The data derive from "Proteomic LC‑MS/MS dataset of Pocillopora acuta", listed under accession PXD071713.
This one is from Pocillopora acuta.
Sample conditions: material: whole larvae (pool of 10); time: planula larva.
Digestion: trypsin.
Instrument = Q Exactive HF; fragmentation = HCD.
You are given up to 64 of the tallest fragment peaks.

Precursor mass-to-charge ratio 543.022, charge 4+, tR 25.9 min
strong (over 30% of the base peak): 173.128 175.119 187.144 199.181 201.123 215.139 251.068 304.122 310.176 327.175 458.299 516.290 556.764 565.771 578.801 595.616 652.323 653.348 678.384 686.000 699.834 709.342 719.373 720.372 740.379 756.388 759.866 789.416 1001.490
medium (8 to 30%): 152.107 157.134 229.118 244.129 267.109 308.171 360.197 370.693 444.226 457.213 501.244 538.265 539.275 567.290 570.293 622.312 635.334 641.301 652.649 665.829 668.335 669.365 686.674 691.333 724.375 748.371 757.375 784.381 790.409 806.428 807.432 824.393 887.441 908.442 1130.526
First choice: LTGLHETSSIENFSHGVANR
P(correct): 0.99
Competing matches: none
Modified residues: none
Elemental formula: C92H145N29O32
Calculated mass: 2168.0610 Da
Matched intensity: 53%
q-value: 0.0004
Precursor neutral mass: 2168.059 Da
Fragment annotation: 173.128 -> int. SI-CO, 175.119 -> y1, 187.144 -> a2, 201.123 -> int. SI, 215.139 -> b2, 267.109 -> int. HE, 308.171 -> int. GLH, 327.175 -> y6++, 360.197 -> y3, 370.693 -> y7++, 444.226 -> y8++, 501.244 -> y9++, 516.290 -> y5, 556.764 -> y10-H2O++, 565.771 -> y10++, 595.616 -> y16+++, 622.312 -> y11++, 652.323 -> y18+++, 653.348 -> y6, 665.829 -> y12++, 686.000 -> y19+++, 709.342 -> y13++, 740.379 -> y7, 759.866 -> y14++, 824.393 -> y15++, 887.441 -> y8, 908.442 -> b9-H2O, 1001.490 -> y9, 1130.526 -> y10